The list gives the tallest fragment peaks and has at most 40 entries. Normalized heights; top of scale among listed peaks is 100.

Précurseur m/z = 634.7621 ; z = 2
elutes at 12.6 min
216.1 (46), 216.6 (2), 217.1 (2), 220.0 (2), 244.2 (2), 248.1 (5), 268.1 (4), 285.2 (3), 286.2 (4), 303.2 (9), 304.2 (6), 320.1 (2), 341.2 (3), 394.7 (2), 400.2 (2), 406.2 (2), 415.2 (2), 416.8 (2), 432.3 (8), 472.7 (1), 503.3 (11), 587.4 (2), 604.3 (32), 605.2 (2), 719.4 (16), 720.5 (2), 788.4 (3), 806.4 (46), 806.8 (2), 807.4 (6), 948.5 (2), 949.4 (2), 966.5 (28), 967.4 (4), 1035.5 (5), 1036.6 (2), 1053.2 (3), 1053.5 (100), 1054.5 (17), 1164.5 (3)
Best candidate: SQSC(+57.02)SDTAQER (99%)
Modifications: carbamidomethylation on C4
Calculated monoisotopic mass: 1267.5099 Da
Matched intensity: 89%
Bonds covered: 8 of 10
From protein: E3 ubiquitin-protein ligase RNF169 (RNF169, Q8NCN4)
Position in protein: 290-300
Species: Homo sapiens
Precursor neutral mass: 1267.510 Da
Interpreted peaks: b2+ (216.1) | b3-H2O+ (285.2) | b3-NH3+ (286.2) | b3+ (303.2) | y2+ (304.2) | y3-NH3+ (415.2) | y3+ (432.3) | y4+ (503.3) | y5-NH3+ (587.4) | y5+ (604.3) | y5+ iso1 (605.2) | y6+ (719.4) | y6+ iso1 (720.5) | y7-H2O+ (788.4) | y7+ (806.4) | y8-NH3+ (949.4) | y8+ (966.5) | y8+ iso1 (967.4) | y9-H2O+ (1035.5) | y9-H2O+ iso1 (1036.6) | y9+ (1053.5) | y9+ iso1 (1054.5) | y10-NH3+ (1164.5)

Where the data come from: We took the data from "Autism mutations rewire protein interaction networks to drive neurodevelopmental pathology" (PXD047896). The sample comes from Homo sapiens. Sample details: method: Orbitrap Fusion Lumos, label-free. Digestion enzyme: trypsin. Fragmentation | HCD. Fragment tolerance: 0.5 m/z.